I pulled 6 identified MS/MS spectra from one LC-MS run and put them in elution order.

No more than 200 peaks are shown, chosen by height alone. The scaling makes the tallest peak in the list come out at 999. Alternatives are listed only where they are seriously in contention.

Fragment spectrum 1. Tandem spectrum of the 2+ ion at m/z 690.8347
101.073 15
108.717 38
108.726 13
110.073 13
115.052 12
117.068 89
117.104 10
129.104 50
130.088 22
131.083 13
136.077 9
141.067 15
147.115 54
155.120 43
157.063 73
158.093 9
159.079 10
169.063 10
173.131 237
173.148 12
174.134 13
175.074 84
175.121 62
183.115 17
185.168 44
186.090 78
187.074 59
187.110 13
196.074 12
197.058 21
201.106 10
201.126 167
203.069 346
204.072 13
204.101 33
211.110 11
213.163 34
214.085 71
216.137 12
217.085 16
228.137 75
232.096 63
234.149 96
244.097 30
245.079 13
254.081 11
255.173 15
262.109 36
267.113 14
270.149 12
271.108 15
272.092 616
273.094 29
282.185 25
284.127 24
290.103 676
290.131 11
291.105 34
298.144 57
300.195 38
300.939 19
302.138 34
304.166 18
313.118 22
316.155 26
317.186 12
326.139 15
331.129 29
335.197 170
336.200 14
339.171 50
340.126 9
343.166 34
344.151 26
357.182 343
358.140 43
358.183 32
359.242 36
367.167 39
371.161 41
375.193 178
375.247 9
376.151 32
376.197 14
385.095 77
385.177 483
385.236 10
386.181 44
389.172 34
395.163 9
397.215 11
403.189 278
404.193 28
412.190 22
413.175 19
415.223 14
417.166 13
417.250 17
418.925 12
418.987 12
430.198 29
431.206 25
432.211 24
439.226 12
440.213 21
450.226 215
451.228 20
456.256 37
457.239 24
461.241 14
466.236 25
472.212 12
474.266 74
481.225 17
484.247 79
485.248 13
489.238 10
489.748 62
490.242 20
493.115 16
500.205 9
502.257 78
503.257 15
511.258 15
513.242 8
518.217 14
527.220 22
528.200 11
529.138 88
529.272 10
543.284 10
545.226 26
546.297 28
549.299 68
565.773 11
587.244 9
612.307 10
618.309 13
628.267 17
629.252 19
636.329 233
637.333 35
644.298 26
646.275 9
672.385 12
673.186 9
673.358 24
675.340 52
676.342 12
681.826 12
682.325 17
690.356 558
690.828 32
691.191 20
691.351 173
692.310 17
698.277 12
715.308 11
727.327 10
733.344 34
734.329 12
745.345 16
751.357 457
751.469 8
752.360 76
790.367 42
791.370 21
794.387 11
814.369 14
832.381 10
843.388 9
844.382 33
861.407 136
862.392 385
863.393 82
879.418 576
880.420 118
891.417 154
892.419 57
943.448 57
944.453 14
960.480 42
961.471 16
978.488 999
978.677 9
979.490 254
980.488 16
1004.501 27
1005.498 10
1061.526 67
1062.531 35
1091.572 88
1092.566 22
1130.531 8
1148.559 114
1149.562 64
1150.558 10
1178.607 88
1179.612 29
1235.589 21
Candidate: SDSIVQDSVDTSK
Conf.: highly likely
Fragment annotation:
y1 +K 147.12
y2 +S 234.15
y3 +T 335.20
y4 +D 450.23
y5 +V 549.30
y6 +S 636.33
y7 +D 751.36
y8 +Q 879.42
y8++ 440.21
y9 +V 978.49
y9++ 489.75
y10 +I 1091.57
y11 +S 1178.61
b2 +SD 203.07
b3 +S 290.10
b4 +I 403.19
b5 +V 502.26
b7 +QD 745.35
b8 +S 832.38
y1-H2O 129.10
y1-NH3 130.09
y2-H2O 216.14
y3-H2O 317.19
y7-H2O 733.34
y7-NH3 734.33
y8-H2O 861.41
y8-NH3 862.39
y8-H2O++ 431.21
y9-H2O 960.48
b3-H2O 272.09
b4-H2O 385.18
b5-H2O 484.25
b6-H2O 612.31
b8-H2O 814.37
a2 175.07
a3 262.11
a4 375.19
a5 474.27
parent-NH3++ 682.33
int(SI-CO) 173.13
int(SI-H2O) 183.12
int(IV-CO) 185.17
int(SV) 187.11
int(SI) 201.13
int(IV) 213.16
int(DT) 217.09
int(VQ) 228.14
int(QD) 244.10
int(SIV-H2O) 282.19
int(DSV-H2O) 284.13
int(DSI-H2O) 298.14
int(SIV) 300.20
int(DSV) 302.14
int(QDS-H2O) 313.12
int(DSI) 316.16
int(QDS) 331.13
int(VQD) 343.17
int(DSIV) 415.22
int(DSVD) 417.17
int(VQDS) 430.20
Q immonium 101.07
int(SI-CO) M+1 174.13
b2 M+1 204.07
b3-H2O M+1 273.09
b3 M+1 291.11
y3 M+1 336.20
a4 M+1 376.20
b4-H2O M+1 386.18
b4 M+1 404.19
y4 M+1 451.23
b5-H2O M+1 485.25
b5 M+1 503.26
y6 M+1 637.33
y7 M+1 752.36
y8-NH3 M+1 863.39
y8 M+1 880.42
y9 M+1 979.49
y9 M+2 980.49
y10 M+1 1092.57
y11 M+1 1179.61

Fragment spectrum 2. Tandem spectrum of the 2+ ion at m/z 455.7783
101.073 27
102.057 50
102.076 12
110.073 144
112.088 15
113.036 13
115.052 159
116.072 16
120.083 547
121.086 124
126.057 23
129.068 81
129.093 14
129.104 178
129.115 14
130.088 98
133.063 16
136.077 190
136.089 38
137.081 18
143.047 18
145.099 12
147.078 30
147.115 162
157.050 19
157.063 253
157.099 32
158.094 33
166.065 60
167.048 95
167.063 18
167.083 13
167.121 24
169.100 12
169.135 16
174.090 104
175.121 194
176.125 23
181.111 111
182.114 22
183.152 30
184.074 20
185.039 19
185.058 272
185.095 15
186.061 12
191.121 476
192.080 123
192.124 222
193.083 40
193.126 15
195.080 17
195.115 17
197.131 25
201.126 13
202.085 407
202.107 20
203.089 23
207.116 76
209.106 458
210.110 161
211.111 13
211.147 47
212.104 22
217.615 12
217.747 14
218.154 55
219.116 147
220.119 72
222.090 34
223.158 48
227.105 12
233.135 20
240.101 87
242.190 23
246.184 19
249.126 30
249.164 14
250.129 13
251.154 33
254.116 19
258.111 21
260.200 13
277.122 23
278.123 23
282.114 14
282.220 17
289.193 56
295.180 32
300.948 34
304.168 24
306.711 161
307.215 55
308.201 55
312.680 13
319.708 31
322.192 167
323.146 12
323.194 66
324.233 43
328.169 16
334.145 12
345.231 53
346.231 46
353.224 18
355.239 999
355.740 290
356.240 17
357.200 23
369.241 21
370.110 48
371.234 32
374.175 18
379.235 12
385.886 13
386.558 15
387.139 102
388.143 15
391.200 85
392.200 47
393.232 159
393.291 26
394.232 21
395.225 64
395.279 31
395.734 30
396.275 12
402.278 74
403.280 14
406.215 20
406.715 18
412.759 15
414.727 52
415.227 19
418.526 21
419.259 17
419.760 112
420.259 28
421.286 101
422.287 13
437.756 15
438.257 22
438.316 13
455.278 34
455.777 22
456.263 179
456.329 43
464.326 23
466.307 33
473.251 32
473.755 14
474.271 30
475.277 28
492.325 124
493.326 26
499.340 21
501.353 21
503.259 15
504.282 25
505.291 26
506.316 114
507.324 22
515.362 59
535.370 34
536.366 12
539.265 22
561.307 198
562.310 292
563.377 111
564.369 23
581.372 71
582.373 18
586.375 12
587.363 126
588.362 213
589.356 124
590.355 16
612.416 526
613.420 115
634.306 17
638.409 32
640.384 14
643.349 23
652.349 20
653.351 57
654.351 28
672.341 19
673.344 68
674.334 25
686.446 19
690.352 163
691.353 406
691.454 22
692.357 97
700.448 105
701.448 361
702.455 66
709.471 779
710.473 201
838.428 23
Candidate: SNPPLLAAK
Conf.: almost certain
Fragment annotation:
y1 +K 147.12
y2 +A 218.15
y3 +A 289.19
y4 +L 402.28
y5 +L 515.36
y6 +P 612.42
y6++ 306.71
y7 +P 709.47
y7++ 355.24
b2 +SN 202.09
y1-H2O 129.10
y1-NH3 130.09
y2-NH3 201.13
b2-H2O 184.07
b2-NH3 185.06
b3-NH3 282.11
a2 174.09
parent++ 455.78
int(PPL) 308.20
int(PLL) 324.23
int(PPLL) 421.29
int(PLLAA) 466.31
int(PPLLA) 492.33
b2-NH3 M+1 186.06
b2 M+1 203.09
y6++ M+1 307.22
y7++ M+1 355.74
y7++ M+2 356.24
y4 M+1 403.28
int(PPLL) M+1 422.29
int(PPLLA) M+1 493.33
y6 M+1 613.42
y7 M+1 710.47

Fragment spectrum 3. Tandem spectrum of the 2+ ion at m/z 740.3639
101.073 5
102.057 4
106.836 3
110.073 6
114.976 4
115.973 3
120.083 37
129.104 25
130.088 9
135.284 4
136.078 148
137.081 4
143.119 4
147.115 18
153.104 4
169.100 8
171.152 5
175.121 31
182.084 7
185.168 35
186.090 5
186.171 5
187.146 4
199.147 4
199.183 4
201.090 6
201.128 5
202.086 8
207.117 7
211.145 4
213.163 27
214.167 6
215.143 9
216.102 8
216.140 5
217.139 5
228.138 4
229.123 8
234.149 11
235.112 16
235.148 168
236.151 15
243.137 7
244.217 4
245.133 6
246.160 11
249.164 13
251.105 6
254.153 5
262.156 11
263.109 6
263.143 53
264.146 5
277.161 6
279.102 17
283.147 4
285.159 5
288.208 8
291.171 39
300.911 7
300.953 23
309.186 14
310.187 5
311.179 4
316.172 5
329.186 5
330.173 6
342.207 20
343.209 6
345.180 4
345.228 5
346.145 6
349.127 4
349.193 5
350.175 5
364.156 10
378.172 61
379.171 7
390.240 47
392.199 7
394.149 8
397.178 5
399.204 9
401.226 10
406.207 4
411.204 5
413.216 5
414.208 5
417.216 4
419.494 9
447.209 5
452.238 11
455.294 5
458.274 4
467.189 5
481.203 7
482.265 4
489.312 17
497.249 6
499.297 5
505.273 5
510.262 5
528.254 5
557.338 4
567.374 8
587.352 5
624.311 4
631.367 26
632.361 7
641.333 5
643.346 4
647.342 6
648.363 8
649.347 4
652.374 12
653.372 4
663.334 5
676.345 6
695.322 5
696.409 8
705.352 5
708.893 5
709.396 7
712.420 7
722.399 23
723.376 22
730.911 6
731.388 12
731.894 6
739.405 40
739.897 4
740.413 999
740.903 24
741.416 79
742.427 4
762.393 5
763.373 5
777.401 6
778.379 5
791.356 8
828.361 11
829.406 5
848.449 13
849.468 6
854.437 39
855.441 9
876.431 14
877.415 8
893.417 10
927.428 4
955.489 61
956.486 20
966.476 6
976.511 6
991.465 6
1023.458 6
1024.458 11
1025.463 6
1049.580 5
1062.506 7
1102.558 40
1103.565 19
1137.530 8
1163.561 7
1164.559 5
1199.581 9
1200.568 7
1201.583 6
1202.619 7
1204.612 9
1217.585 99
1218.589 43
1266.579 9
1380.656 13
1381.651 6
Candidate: VYDFTDSYVVGSK
Conf.: almost certain
Fragment annotation:
y1 +K 147.12
y2 +S 234.15
y3 +G 291.17
y4 +V 390.24
y5 +V 489.31
y6 +Y 652.37
y8 +DS 854.44
y9 +T 955.49
y10 +F 1102.56
y11 +D 1217.59
y12 +Y 1380.66
b2 +VY 263.14
b3 +D 378.17
b7 828.36
y1-H2O 129.10
y1-NH3 130.09
y2-H2O 216.14
y11-H2O 1199.58
y11-NH3 1200.57
b2-H2O 245.13
a2 235.15
a3 350.18
int(VV-CO) 171.15
int(VV) 199.15
int(SY) 251.11
int(YD) 279.10
int(DFT-H2O) 346.15
int(DFT) 364.16
F immonium 120.08
Y immonium 136.08
Y immonium M+1 137.08
a2 M+1 236.15
b2 M+1 264.15
y6 M+1 653.37
y8 M+1 855.44
y9 M+1 956.49
y10 M+1 1103.57
y11 M+1 1218.59
y12 M+1 1381.65

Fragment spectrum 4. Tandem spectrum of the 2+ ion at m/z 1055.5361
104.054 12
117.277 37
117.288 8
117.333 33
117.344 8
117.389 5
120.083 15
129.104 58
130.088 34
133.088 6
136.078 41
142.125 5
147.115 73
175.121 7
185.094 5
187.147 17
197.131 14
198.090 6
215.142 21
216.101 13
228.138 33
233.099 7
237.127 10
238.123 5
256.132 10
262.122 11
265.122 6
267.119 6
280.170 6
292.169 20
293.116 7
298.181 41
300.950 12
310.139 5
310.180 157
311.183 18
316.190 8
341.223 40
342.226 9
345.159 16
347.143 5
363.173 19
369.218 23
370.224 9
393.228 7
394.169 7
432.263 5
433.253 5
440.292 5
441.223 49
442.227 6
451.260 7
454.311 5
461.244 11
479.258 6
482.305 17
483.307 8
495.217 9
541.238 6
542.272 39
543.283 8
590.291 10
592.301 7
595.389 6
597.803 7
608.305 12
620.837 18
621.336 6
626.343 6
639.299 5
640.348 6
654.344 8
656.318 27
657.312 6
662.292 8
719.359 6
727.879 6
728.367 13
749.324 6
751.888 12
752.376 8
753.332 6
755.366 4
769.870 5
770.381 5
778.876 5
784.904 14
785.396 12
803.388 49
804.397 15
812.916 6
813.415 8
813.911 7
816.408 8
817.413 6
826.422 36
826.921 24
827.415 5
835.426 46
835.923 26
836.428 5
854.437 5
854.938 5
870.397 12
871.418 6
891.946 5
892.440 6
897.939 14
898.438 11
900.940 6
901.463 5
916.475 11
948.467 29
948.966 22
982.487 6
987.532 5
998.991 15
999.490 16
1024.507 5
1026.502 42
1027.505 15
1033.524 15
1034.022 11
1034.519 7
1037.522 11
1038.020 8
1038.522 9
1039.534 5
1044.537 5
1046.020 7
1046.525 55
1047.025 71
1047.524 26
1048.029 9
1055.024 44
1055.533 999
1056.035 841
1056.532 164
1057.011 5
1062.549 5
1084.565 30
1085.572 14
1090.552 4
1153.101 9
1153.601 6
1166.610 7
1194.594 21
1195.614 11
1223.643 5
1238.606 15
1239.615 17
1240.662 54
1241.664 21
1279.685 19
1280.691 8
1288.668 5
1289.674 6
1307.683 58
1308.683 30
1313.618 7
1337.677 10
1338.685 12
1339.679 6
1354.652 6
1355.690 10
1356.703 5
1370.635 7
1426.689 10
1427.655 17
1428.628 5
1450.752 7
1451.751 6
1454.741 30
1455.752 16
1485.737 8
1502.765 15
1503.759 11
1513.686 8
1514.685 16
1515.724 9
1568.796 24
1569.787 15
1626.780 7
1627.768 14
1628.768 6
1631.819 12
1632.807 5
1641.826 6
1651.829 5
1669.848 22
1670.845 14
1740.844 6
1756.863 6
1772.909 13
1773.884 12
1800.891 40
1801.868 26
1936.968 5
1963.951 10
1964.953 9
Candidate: LTTYEFDRPAIFNTMYK
Conf.: almost certain
Fragment annotation:
y1 +K 147.12
y2 +Y 310.18
y3 +M 441.22
y4 +T 542.27
y5 +N 656.32
y6 +F 803.39
y7 +I 916.48
y9 +PA 1084.57
y10 +R 1240.66
y10++ 620.84
y11 +D 1355.69
y12 +F 1502.77
y12++ 751.89
y13 +E 1631.82
y13++ 816.41
y14++ +Y 897.94
y15++ +T 948.47
y16++ +T 998.99
b2 +LT 215.14
b3 +T 316.19
b4 +Y 479.26
b5 +E 608.31
b6 +F 755.37
b7 +D 870.40
b8 +R 1026.50
b10 +PA 1194.59
b10++ 597.80
b11 +I 1307.68
b11++ 654.34
b12 +F 1454.74
b12++ 727.88
b13 +N 1568.80
b13++ 784.90
b14 +T 1669.85
b14++ 835.43
b15 +M 1800.89
b15++ 900.94
b16 +Y 1963.95
b16++ 982.49
y1-H2O 129.10
y1-NH3 130.09
y2-H2O 292.17
y10-NH3 1223.64
y11-H2O 1337.68
y12-NH3 1485.74
b2-H2O 197.13
b3-H2O 298.18
b4-H2O 461.24
b5-H2O 590.29
b11-H2O 1289.67
b14-H2O 1651.83
b14-H2O++ 826.42
b15-H2O++ 891.95
b15-NH3++ 892.44
a2 187.15
a4 451.26
a11 1279.69
parent-H2O++ 1046.53
parent++ 1055.53
int(NT-H2O) 198.09
int(NT) 216.10
int(TM) 233.10
int(TY-CO) 237.13
int(FN) 262.12
int(TY) 265.12
int(YE) 293.12
int(FNT-H2O) 345.16
int(NTM) 347.14
int(FNT) 363.17
int(TYE) 394.17
int(TTYE) 495.22
int(TYEF) 541.24
M immonium 104.05
F immonium 120.08
Y immonium 136.08
y2 M+1 311.18
y3 M+1 442.23
y10++ M+1 621.34
y6 M+1 804.40
b14-H2O++ M+1 826.92
b14++ M+1 835.92
b14++ M+2 836.43
y14++ M+1 898.44
y15++ M+1 948.97
y16++ M+1 999.49
b8 M+1 1027.51
parent-H2O++ M+1 1047.03
parent-H2O++ M+2 1047.52
parent-H2O++ M+3 1048.03
parent++ M+1 1056.04
parent++ M+2 1056.53
y9 M+1 1085.57
y10 M+1 1241.66
a11 M+1 1280.69
b11 M+1 1308.68
y11-H2O M+1 1338.69
y11-H2O M+2 1339.68
y11 M+1 1356.70
b12 M+1 1455.75
y12 M+1 1503.76
b13 M+1 1569.79
b14 M+1 1670.85
b16 M+1 1964.95

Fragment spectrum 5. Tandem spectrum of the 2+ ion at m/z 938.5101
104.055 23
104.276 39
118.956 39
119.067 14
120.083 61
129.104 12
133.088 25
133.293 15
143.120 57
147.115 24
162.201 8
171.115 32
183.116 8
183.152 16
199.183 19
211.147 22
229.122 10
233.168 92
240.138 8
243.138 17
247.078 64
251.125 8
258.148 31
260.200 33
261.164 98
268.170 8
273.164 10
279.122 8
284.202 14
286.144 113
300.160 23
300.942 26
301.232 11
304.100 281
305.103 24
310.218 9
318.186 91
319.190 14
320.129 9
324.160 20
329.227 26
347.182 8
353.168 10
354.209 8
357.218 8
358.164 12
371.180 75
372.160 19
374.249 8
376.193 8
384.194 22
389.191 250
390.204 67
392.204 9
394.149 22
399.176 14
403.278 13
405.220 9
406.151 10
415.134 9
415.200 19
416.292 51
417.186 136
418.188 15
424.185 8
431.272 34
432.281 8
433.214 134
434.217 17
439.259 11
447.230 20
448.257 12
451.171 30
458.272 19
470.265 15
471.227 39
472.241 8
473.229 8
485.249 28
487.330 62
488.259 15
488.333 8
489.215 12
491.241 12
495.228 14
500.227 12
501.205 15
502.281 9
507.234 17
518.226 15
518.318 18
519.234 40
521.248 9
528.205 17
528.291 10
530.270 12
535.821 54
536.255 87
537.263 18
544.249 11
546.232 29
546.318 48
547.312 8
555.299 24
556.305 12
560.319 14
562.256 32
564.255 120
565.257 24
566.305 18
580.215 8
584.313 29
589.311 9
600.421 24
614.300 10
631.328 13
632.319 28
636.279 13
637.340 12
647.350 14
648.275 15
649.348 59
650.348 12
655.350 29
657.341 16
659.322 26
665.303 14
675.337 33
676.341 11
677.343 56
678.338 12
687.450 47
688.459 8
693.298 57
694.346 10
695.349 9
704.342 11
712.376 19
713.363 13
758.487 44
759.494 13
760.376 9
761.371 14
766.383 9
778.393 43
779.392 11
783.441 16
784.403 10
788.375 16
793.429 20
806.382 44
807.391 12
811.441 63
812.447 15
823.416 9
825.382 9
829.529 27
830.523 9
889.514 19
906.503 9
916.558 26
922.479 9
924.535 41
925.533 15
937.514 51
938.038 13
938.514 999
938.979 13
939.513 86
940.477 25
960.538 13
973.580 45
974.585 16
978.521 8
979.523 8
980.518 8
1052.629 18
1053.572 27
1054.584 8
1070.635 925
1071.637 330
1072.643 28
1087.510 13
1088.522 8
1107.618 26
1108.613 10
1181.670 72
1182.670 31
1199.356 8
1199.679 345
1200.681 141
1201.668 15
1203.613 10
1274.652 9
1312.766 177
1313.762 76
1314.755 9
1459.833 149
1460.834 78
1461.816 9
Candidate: MDGIFIEPGSAASLAGVIK
Conf.: almost certain
Fragment annotation:
y1 +K 147.12
y2 +I 260.20
y4 +GV 416.29
y5 +A 487.33
y6 +L 600.42
y7 +S 687.45
y8 +A 758.49
y9 +A 829.53
y10 +S 916.56
y11 +G 973.58
y12 +P 1070.64
y12++ 535.82
y13 +E 1199.68
y14 +I 1312.77
y15 +F 1459.83
b2 +MD 247.08
b3 +G 304.10
b4 +I 417.19
b5 +F 564.26
b6 +I 677.34
b7 +E 806.38
y1-H2O 129.10
y12-H2O 1052.63
y13-H2O 1181.67
b4-H2O 399.18
b7-H2O 788.38
a4 389.19
a6 649.35
a7 778.39
parent++ 938.51
int(GI-CO) 143.12
int(GI) 171.12
int(IF-CO) 233.17
int(IE) 243.14
int(IF) 261.16
int(DGI) 286.14
int(GIF) 318.19
int(IFI) 374.25
int(PGSAA) 384.19
int(FIE) 390.20
int(GIFI) 431.27
int(DGIF) 433.21
int(PGSAAS) 471.23
M immonium 104.06
F immonium 120.08
b3 M+1 305.10
int(GIF) M+1 319.19
b4 M+1 418.19
int(DGIF) M+1 434.22
y5 M+1 488.33
b5 M+1 565.26
a6 M+1 650.35
y7 M+1 688.46
y8 M+1 759.49
a7 M+1 779.39
b7 M+1 807.39
y11 M+1 974.59
y12 M+1 1071.64
y12 M+2 1072.64
y13-H2O M+1 1182.67
y13 M+1 1200.68
y14 M+1 1313.76
y14 M+2 1314.76
y15 M+1 1460.83

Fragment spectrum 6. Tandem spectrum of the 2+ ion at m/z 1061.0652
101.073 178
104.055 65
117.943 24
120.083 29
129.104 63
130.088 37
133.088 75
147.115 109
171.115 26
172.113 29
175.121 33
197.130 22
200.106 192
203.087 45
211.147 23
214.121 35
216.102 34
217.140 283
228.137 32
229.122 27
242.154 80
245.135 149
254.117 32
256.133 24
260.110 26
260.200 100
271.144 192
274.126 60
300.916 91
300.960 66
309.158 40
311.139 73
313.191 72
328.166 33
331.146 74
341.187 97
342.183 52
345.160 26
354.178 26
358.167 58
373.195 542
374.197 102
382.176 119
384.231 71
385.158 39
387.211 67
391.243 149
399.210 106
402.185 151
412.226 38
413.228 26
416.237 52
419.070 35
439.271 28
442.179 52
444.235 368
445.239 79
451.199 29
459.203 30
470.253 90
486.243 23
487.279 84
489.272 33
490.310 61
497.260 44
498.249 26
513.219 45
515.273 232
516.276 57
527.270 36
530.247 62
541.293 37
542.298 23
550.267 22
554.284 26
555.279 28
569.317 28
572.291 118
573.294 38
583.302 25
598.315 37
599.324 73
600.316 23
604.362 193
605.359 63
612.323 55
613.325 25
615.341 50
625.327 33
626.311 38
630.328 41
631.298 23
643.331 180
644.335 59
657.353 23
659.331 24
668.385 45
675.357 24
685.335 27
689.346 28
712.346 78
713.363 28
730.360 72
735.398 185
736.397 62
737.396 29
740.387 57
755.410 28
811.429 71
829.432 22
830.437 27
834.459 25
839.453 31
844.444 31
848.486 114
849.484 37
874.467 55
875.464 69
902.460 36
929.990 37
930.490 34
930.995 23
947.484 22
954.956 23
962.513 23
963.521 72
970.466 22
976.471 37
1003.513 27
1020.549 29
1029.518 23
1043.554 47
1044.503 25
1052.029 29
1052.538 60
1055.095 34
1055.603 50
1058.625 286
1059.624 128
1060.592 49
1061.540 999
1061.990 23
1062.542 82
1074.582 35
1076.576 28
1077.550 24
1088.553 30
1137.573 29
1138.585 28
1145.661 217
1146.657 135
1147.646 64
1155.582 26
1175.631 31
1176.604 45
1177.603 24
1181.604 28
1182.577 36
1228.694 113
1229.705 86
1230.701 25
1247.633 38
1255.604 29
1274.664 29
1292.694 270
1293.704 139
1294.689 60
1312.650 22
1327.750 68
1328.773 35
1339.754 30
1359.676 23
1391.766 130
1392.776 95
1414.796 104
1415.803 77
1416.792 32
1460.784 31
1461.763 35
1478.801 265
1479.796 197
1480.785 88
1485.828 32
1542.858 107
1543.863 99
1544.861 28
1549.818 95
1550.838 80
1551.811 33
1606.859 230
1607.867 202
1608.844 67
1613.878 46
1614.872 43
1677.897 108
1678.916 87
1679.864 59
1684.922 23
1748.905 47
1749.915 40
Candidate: MIQAAGASVM(+15.99)SPLLMNVMLK
Conf.: almost certain
Fragment annotation:
y1 +K 147.12
y2 +L 260.20
y3 +M 391.24
y4 +V 490.31
y5 +N 604.36
y6 +M 735.40
y7 +L 848.49
y9 +PL 1058.63
y10 +S 1145.66
y11 +M(+15.99) 1292.69
y12 +V 1391.77
y13 +S 1478.80
y15 +GA 1606.86
y16 +A 1677.90
y16++ 839.45
b2 +MI 245.14
b3 +Q 373.20
b4 +A 444.24
b5 +A 515.27
b6 +G 572.29
b7 +A 643.33
b8 +S 730.36
b9 +V 829.43
b10 +M(+15.99) 976.47
y1-H2O 129.10
y1-NH3 130.09
y11-CH4SO 1228.69
y13-CH4SO 1414.80
y13-H2O 1460.78
y13-NH3 1461.76
y14-CH4SO 1485.83
y15-CH4SO 1542.86
y18-H2O++ 929.99
b5-H2O 497.26
b5-NH3 498.25
b6-H2O 554.28
b7-H2O 625.33
b7-NH3 626.31
b9-H2O 811.43
a2 217.14
a4 416.24
a5 487.28
a7 615.34
int(QA) 200.11
int(PL) 211.15
int(NV) 214.12
int(GAS) 216.10
int(IQ) 242.15
int(QAA) 271.14
int(IQA) 313.19
int(QAAG) 328.17
int(IQAA) 384.23
int(PLLMN) 569.32
int(PLLMNV) 668.39
Q immonium 101.07
M immonium 104.06
b3 M+1 374.20
b4 M+1 445.24
b5 M+1 516.28
b6 M+1 573.29
b7 M+1 644.34
y6 M+1 736.40
y6 M+2 737.40
y7 M+1 849.48
y18-H2O++ M+1 930.49
y18-H2O++ M+2 931.00
y9 M+1 1059.62
y10 M+1 1146.66
y11-CH4SO M+1 1229.71
y11-CH4SO M+2 1230.70
y11 M+1 1293.70
y12 M+1 1392.78
y13-CH4SO M+1 1415.80
y13 M+1 1479.80
y15-CH4SO M+1 1543.86
y15-CH4SO M+2 1544.86
y15 M+1 1607.87

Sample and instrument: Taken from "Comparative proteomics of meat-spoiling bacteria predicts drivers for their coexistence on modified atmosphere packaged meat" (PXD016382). Recorded for this sample: material: bacterial cells; medium: meat simulation medium; time: exponential growth phase. Protease used: trypsin. Fragment spectra were generated by HCD and measured on Q Exactive HF-X.